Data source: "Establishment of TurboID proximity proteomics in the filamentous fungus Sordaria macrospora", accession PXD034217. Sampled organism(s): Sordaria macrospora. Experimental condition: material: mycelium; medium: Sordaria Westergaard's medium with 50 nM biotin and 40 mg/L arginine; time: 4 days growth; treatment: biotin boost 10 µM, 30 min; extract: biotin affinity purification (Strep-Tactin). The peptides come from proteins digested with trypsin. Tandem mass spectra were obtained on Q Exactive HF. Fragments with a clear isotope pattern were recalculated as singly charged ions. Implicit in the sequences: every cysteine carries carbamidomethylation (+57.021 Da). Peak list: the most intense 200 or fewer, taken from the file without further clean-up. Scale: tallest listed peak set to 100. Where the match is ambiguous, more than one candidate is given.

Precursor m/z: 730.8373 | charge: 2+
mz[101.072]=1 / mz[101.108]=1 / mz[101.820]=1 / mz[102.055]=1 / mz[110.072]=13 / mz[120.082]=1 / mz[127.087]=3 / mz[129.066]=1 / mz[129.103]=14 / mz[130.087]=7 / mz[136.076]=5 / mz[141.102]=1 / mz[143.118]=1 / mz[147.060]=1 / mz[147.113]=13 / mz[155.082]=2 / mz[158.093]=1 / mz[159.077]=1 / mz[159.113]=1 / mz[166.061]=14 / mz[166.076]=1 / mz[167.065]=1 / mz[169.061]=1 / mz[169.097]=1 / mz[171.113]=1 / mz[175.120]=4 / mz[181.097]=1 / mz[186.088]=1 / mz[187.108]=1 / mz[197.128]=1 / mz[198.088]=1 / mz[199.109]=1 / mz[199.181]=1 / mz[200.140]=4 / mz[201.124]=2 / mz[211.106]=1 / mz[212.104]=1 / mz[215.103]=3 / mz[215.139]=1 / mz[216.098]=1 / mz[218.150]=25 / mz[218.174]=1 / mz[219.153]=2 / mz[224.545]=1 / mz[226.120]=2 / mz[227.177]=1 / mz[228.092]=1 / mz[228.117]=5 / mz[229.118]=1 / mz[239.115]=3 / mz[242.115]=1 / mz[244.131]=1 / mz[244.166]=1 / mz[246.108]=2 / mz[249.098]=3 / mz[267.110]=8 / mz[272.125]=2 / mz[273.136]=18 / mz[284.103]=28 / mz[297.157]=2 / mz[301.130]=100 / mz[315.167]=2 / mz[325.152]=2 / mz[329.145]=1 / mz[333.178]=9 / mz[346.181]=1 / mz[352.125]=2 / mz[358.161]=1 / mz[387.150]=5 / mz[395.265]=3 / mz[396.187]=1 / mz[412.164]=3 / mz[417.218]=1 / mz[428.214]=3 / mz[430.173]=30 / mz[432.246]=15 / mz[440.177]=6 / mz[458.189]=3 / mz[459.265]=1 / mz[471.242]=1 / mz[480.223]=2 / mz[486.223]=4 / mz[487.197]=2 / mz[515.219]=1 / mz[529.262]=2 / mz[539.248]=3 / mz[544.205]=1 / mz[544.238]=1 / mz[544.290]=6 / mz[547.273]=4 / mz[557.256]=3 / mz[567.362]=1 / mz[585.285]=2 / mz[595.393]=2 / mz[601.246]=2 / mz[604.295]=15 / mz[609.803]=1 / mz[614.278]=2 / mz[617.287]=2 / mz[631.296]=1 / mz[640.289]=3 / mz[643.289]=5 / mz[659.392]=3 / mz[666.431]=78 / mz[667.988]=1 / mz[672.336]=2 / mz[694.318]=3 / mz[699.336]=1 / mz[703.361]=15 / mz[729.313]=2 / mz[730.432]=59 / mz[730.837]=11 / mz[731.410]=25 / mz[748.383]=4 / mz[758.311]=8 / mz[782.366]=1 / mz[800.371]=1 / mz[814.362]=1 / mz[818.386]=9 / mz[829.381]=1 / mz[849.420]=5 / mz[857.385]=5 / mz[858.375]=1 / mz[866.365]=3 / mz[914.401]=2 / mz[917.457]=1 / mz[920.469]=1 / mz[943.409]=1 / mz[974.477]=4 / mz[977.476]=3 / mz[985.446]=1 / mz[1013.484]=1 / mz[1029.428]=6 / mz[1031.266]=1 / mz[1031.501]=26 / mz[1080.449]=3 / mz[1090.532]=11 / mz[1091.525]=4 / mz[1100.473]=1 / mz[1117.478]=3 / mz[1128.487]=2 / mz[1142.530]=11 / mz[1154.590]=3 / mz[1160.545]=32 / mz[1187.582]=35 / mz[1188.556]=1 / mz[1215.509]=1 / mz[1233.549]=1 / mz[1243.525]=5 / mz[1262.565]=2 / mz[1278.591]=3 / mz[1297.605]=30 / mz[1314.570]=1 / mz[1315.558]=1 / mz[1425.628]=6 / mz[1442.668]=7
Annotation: y1 147.113 | y2 218.150 | y3 333.178 | y4 432.246 | y5 547.273 | y6 604.295 | y7 703.361 | y8 818.386 | y9 917.457 | y10 974.477 | y11 1031.501 | y12 1160.545 | y13 1297.605 | b2 301.130 | b3 430.173 | b4 487.197 | b6 643.289 | b7 758.311 | b8 857.385 | b9 914.401 | b10 1029.428 | b10++ 515.219 | b12 1243.525 | b13 1314.570 | y1-H2O 129.103 | y1-NH3 130.087 | y2-H2O 200.140 | y2-NH3 201.124 | y3-H2O 315.167 | y5-H2O 529.262 | y11-H2O 1013.484 | y12-H2O 1142.530 | b3-H2O 412.164 | a2 273.136 | a8 829.381 | prec++ 730.837 | internal VD-CO 187.108 | internal VD 215.103 | internal HE-CO 239.115 | internal HE-H2O 249.098 | internal HE 267.110 | internal GVD 272.125 | internal GGVD 329.145 | internal DVGD 387.150 | immonium K 101.108 | immonium E 102.055 | immonium H 110.072 | immonium Y 136.076 | y2 isotope 219.153
Best candidate: YHEGGVDVGDVDAK
Chance of being right: 0.99
Precursor mass error: +1.4 ppm | Intensity explained: 53% | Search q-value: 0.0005 | Protein's organism: Sordaria macrospora | Neutral mass: 1459.660 Da | Specificity: one end was not made by the enzyme | Stretches of unproven order: none